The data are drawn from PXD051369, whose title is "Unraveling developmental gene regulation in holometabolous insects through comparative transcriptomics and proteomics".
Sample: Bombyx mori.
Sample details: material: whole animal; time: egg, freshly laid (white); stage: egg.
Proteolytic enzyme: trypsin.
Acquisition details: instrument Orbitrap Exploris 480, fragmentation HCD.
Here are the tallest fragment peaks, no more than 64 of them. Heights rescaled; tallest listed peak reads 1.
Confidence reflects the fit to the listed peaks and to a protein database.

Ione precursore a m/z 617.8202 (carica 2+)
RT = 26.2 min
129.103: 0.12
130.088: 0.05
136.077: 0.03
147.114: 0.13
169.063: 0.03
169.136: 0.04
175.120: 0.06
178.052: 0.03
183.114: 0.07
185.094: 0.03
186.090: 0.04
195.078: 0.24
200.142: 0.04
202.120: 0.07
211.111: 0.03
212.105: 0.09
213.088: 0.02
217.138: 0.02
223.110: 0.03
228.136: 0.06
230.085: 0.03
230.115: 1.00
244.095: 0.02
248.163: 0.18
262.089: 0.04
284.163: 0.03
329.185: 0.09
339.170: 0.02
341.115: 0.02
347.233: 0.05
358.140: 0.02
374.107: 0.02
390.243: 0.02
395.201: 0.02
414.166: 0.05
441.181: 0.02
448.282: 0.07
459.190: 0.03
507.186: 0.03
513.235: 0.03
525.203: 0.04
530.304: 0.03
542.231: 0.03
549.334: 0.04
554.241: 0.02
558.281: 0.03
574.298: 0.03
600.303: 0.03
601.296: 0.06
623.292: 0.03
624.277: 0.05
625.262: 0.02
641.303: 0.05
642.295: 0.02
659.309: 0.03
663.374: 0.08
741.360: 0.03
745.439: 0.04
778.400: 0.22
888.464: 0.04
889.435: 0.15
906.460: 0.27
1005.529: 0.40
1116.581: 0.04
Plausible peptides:
#1 TQVQDNTTVTK (99%)
PTMs: none | Molecular formula: C50H87N15O21 | Calculated mass: 1233.6201 Da | Precursor mass error: +4.7 ppm | Explained intensity: 66% | Cleavages seen: 9 of 10 | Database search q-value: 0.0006 | Measured neutral mass: 1233.626 Da | Order not fixed by the main ion series: T1-Q2
Fragment annotation: y1+ (147.114), y2+ (248.163), y3+ (347.233), y4+ (448.282), y5+ (549.334), y6+ (663.374), y7+ (778.400), y8+ (906.460), y9+ (1005.529), b2+ (230.115), b3+ (329.185), y1-H2O+ (129.103), y1-NH3+ (130.088), y8-NH3+ (889.435), b2-H2O+ (212.105), b2-NH3+ (213.088), a2+ (202.120), internal QV-CO (200.142), internal QV (228.136), internal QD (244.095), internal QDN (358.140), internal QDNT (459.190)